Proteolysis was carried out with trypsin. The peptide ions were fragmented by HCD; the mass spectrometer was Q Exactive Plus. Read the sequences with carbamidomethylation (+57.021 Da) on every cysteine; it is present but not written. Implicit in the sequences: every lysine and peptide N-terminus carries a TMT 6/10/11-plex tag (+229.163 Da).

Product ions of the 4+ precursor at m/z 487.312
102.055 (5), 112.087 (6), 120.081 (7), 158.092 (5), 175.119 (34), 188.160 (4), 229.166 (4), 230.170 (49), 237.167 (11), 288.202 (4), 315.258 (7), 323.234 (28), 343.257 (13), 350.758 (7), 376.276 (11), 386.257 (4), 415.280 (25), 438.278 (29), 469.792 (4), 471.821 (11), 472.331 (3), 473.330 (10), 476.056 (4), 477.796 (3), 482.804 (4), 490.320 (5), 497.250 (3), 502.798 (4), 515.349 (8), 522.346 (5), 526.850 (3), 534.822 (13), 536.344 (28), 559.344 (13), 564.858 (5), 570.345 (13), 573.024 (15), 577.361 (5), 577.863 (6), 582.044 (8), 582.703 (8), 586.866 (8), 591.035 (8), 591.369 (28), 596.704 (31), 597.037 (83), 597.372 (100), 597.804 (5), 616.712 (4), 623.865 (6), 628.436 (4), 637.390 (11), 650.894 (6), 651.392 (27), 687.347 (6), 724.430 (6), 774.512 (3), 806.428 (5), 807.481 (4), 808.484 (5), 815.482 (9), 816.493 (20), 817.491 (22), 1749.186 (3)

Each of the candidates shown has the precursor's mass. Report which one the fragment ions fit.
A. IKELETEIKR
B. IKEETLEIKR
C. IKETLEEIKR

A - IKELETEIKR.

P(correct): 0.99
Labelled peaks: 230.170 [cleaved tag], 175.119 [y1], 438.278 [y5^2+], 536.344 [b5^2+], 591.369 [b9^3+], 323.234 [y3^2+], 651.392 [b7^2+], 415.280 [b3^2+], 559.344 [y7^2+], 343.257 [b1], 471.821 [b4^2+], 586.866 [b6^2+], 515.349 [y2-NH3], 350.758 [b2^2+], 315.258 [a1], 623.865 [y8^2+], 112.087 [imm. R-NH3], 577.863 [b6-H2O^2+], 158.092 [y1-NH3], 102.055 [imm. E], 502.798 [y6^2+], 482.804 [precursor-H2O^4+], 628.436 [y3-NH3], 774.512 [y4]